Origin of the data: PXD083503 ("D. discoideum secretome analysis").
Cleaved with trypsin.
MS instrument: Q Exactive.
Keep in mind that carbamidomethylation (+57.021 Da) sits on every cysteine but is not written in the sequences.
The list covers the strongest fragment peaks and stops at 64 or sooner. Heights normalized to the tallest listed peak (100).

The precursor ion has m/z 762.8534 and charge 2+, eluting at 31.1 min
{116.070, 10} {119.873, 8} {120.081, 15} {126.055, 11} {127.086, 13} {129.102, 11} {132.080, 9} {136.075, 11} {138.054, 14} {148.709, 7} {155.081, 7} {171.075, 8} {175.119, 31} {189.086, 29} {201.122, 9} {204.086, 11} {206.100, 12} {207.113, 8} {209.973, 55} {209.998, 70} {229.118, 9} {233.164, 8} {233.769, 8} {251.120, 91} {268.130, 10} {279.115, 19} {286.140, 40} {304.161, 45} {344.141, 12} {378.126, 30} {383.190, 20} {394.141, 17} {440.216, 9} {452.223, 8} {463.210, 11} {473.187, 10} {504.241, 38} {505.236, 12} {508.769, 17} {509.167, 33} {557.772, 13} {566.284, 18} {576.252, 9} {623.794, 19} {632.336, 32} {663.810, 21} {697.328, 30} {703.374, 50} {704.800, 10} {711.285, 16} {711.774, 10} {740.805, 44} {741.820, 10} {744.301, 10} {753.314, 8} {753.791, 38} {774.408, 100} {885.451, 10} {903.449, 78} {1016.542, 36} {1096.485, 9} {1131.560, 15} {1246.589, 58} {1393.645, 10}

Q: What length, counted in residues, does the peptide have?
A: Length: 13 residues.

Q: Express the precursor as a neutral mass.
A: Neutral mass: 1523.692 Da; formula: (m/z − 1.00728) × 2.

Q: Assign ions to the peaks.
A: 175.119 -> y1; 304.161 -> y2; 504.241 -> y4; 632.336 -> y5; 703.374 -> y6; 774.408 -> y7; 903.449 -> y8; 452.223 -> y8 2+; 1016.542 -> y9; 508.769 -> y9 2+; 1131.560 -> y10; 566.284 -> y10 2+; 1246.589 -> y11; 623.794 -> y11 2+; 1393.645 -> y12; 697.328 -> y12 2+; 279.115 -> b2; 394.141 -> b3; 509.167 -> b4; 885.451 -> y8-H2O; 557.772 -> y10-NH3 2+; 251.120 -> a2; 201.122 -> int. DL-CO; 229.118 -> int. DL; 344.141 -> int. DDL; 378.126 -> int. FDD; 473.187 -> int. DDLE; 120.081 -> immonium F

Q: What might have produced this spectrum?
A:
1. MFDDLEAAKAEER (high, 99%)

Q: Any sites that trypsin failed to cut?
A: 1 missed, following K9.

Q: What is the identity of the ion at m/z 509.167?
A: The annotation at m/z 509.167 is b4, which stands for the first 4 residues (MFDD), charge 1+.